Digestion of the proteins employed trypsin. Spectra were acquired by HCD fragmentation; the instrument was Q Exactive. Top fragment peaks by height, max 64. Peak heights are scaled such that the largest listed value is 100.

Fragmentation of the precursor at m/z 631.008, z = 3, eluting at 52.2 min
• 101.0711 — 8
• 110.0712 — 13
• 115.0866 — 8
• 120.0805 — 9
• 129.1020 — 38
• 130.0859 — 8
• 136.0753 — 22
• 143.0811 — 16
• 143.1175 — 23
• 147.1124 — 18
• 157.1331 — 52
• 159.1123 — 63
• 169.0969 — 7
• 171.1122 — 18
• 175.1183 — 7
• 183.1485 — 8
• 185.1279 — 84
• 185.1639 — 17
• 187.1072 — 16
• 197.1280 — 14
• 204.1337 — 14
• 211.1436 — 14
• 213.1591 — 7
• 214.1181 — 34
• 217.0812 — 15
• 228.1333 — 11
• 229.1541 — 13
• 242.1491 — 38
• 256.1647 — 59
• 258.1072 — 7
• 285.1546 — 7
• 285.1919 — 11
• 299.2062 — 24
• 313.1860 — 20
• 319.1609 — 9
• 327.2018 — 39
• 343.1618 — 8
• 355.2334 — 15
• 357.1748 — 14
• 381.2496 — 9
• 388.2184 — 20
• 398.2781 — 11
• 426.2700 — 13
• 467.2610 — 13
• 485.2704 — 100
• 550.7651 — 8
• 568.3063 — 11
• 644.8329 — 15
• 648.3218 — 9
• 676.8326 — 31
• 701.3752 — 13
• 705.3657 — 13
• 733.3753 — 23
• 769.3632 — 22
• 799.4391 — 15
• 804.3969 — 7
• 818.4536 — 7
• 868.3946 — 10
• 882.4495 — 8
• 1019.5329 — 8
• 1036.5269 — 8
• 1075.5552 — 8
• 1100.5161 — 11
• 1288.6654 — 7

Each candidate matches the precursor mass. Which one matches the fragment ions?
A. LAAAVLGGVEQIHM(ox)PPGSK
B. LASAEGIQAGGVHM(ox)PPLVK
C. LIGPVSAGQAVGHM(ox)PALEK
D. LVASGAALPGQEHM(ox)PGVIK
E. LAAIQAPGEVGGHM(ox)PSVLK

A; LAAAVLGGVEQIHM(ox)PPGSK.

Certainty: very strong, 98%
Peaks accounted for: 485.2704: y5; 185.1279: b2; 256.1647: b3; 157.1331: a2; 327.2018: b4; 129.1020: y1-H2O; 242.1491: int. QI; 214.1181: int. AAA; 676.8326: y13²⁺; 299.2062: a4; 143.1175: int. AV-CO; 733.3753: y14²⁺; 769.3632: y7; 313.1860: int. AAAV; 388.2184: y4; 171.1122: int. AV; 147.1124: y1; 185.1639: int. VL-CO; 143.0811: int. AA; 644.8329: y13-CH4SO²⁺; 355.2334: int. AAVL; 357.1748: int. VEQ; 705.3657: y7-CH4SO; 110.0712: imm(H); 701.3752: y14-CH4SO²⁺; 467.2610: y5-H2O; 426.2700: b5; 568.3063: y6-CH4SO; 398.2781: a5; 228.1333: int. LGG; 648.3218: y12²⁺; 882.4495: y8; 1075.5552: y10-CH4SO; 130.0859: y1-NH3; 115.0866: int. AA-CO; 343.1618: int. GGVE; 101.0711: imm(Q); 213.1591: int. VL; 258.1072: int. EQ; 1288.6654: y13-CH4SO; 818.4536: y8-CH4SO